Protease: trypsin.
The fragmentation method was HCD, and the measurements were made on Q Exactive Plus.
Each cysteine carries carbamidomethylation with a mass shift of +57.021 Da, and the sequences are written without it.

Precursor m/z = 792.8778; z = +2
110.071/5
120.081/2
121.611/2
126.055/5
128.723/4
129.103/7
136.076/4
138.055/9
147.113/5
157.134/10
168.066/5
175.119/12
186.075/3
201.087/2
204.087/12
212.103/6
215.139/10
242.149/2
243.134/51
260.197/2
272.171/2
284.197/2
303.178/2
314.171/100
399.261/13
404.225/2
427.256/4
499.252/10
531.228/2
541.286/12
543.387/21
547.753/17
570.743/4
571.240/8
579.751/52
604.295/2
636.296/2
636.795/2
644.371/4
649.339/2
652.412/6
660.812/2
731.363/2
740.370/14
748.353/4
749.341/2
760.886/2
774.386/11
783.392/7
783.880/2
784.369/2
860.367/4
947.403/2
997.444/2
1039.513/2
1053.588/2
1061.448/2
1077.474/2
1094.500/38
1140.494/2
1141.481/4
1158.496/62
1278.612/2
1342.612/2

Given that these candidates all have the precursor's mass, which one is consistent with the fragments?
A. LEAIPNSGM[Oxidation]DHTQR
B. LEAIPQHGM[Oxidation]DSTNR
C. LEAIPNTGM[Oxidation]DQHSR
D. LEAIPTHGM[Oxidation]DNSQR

A, that is, LEAIPNSGM[Oxidation]DHTQR.

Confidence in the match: firm
Annotated peaks: 314.171 [b3], 1158.496 [y10], 579.751 [y10²⁺], 243.134 [b2], 1094.500 [y10-CH4SO], 547.753 [y10-CH4SO²⁺], 399.261 [a4], 175.119 [y1], 541.286 [y4], 215.139 [a2], 571.240 [y10-NH3²⁺], 212.103 [internal-PN], 110.071 [imm(H)], 860.367 [y7], 1141.481 [y10-NH3], 570.743 [y10-H2O²⁺], 427.256 [b4], 1061.448 [y9], 783.880 [prec-H2O²⁺], 201.087 [internal-EA], 947.403 [y8], 404.225 [y3], 1140.494 [y10-H2O], 604.295 [y11-CH4SO²⁺], 303.178 [y2], 636.795 [y11²⁺ isotope], 531.228 [y9²⁺], 636.296 [y11²⁺], 1278.612 [y12-CH4SO], 784.369 [prec-NH3²⁺], 997.444 [y9-CH4SO], 1342.612 [y12]